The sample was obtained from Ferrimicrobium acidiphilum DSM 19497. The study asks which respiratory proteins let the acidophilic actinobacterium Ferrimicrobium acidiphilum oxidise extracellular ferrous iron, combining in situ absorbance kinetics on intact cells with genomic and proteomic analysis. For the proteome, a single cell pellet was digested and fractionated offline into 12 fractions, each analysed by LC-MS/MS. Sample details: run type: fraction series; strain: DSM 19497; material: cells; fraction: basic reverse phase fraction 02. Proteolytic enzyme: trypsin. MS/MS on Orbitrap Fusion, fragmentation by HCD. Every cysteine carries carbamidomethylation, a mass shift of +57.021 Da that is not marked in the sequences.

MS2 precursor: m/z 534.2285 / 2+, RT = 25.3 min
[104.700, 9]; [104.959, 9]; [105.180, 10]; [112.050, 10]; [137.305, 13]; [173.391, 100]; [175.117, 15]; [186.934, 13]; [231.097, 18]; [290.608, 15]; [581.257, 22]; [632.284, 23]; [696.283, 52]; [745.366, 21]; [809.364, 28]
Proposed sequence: EEIDQMM(ox)R (0.50); EEIDQM(ox)MR (0.50)
The site of the modification is ambiguous.
Taxon: Ferrimicrobium acidiphilum
Peak annotations under the best match: 175.117 y1, 231.097 a2, 581.257 y4, 632.284 y5-CH4SO, 696.283 y5, 745.366 y6-CH4SO, 809.364 y6